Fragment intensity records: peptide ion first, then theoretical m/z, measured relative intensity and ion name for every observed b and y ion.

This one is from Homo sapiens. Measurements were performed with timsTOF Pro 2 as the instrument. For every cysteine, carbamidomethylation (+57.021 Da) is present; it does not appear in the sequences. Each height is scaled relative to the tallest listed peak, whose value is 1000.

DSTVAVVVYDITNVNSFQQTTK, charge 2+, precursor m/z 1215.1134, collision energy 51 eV
(304.114, 359) b3
(349.208, 1000) y3
(403.182, 369) b4
(474.219, 424) b5
(477.267, 394) y4
(573.288, 965) b6
(605.325, 631) y5
(672.356, 606) b7
(752.394, 308) y6
(771.425, 541) b8
(839.426, 449) y7
(934.488, 172) b9
(953.469, 490) y8
(1049.515, 258) b10
(1052.537, 465) y9
(1162.599, 252) b11
(1166.580, 374) y10
(1263.647, 207) b12
(1267.628, 541) y11
(1476.758, 141) b14
(1495.739, 374) y13
(1658.802, 192) y14

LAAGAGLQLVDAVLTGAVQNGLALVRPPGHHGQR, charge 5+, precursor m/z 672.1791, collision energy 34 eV
(313.187, 402) b4
(441.246, 342) b6
(443.226, 630) y8^2
(497.258, 489) y4
(521.276, 462) y9^2
(554.330, 310) b7
(570.810, 484) y10^2
(627.352, 685) y11^2
(634.317, 277) y5
(662.871, 1000) y12^2
(682.388, 321) b8
(719.413, 310) y13^2
(747.924, 962) y14^2
(795.472, 304) b9
(804.945, 788) y15^2
(868.974, 957) y16^2
(885.444, 353) y8
(894.541, 397) b10
(918.509, 478) y17^2
(954.027, 533) y18^2
(982.538, 592) y19^2
(1009.568, 60) b11
(1033.062, 777) y20^2
(1080.605, 353) b12
(1089.604, 440) y21^2
(1179.673, 141) b13
(1292.757, 147) b14
(1450.826, 49) b16

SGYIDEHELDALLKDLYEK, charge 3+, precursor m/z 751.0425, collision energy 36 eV
(308.124, 592) b3
(398.216, 332) y6^2
(421.208, 349) b4
(439.219, 548) y3
(454.758, 236) y7^2
(536.235, 240) b5
(546.819, 620) y9^2
(552.303, 175) y4
(580.249, 952) b10^2
(604.332, 370) y10^2
(615.767, 397) b11^2
(660.874, 312) y11^2
(667.330, 1000) y5
(672.309, 435) b12^2
(725.395, 435) y12^2
(793.925, 332) y13^2
(795.425, 356) y6
(802.337, 31) b7
(850.412, 284) b15^2
(858.446, 575) y14^2
(906.954, 370) b16^2
(908.509, 476) y7
(915.960, 699) y15^2
(931.379, 144) b8
(972.502, 257) y16^2
(988.486, 339) b17^2
(1021.593, 75) y8
(1053.007, 346) b18^2
(1054.033, 332) y17^2
(1082.544, 267) y18^2
(1092.630, 205) y9
(1159.490, 188) b10
(1207.657, 205) y10
(1230.527, 68) b11
(1320.741, 96) y11
(1343.611, 247) b12

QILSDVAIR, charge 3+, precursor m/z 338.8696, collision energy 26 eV
(288.203, 670) y2
(359.240, 1000) y3
(387.229, 85) y7^2
(442.266, 453) b4
(458.309, 632) y4
(557.293, 764) b5
(656.361, 689) b6
(727.398, 519) b7

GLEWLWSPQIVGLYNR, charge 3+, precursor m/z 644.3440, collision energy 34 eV
(289.162, 417) y2
(300.155, 431) b3
(452.225, 269) y3
(486.235, 273) b4
(530.301, 972) y9^2
(565.309, 537) y4
(573.817, 444) y10^2
(599.319, 139) b5
(622.331, 1000) y5
(721.399, 472) y6
(723.399, 398) y12^2
(785.398, 685) b6
(834.483, 361) y7
(872.430, 347) b7
(962.542, 370) y8
(969.483, 144) b8
(1059.595, 500) y9
(1097.542, 134) b9
(1332.706, 88) y11
(1366.715, 42) b12

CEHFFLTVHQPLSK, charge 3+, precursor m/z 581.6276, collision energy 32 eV
(234.145, 679) y2
(347.229, 420) y3
(355.203, 790) y6^2
(404.737, 833) y7^2
(427.139, 142) b3
(444.282, 809) y4
(468.208, 636) b7^2
(511.803, 1000) y9^2
(572.340, 525) y5
(574.208, 389) b4
(585.338, 506) y10^2
(586.271, 648) b9^2
(650.301, 62) b10^2
(658.872, 673) y11^2
(698.827, 716) b11^2
(709.399, 494) y6
(721.276, 407) b5
(727.401, 685) y12^2
(791.922, 636) y13^2
(798.885, 123) b13^2
(808.468, 463) y7
(834.360, 401) b6
(909.515, 327) y8
(935.408, 839) b7
(1022.599, 488) y9
(1034.476, 364) b8
(1299.594, 444) b10

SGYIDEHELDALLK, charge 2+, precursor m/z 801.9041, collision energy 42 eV
(260.197, 407) y2
(308.124, 802) b3
(373.281, 347) y3
(421.208, 701) b4
(444.318, 1000) y4
(536.235, 455) b5
(559.345, 132) y5
(665.278, 353) b6
(672.429, 293) y6
(801.472, 695) y7
(802.337, 856) b7
(931.379, 599) b8
(938.531, 695) y8
(1044.463, 120) b9
(1067.573, 491) y9
(1159.490, 611) b10
(1182.600, 545) y10
(1230.527, 389) b11
(1295.684, 132) y11
(1343.611, 491) b12
(1456.695, 168) b13

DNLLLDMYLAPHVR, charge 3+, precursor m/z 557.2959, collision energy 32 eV
(230.077, 190) b2
(343.161, 278) b3
(346.714, 296) y6^2
(508.299, 1000) y4
(551.279, 287) y9^2
(579.336, 181) y5
(684.356, 254) b6
(692.420, 163) y6
(720.905, 278) y12^2
(815.397, 181) b7
(855.484, 160) y7
(986.524, 208) y8
(1101.551, 151) y9
(1214.635, 27) y10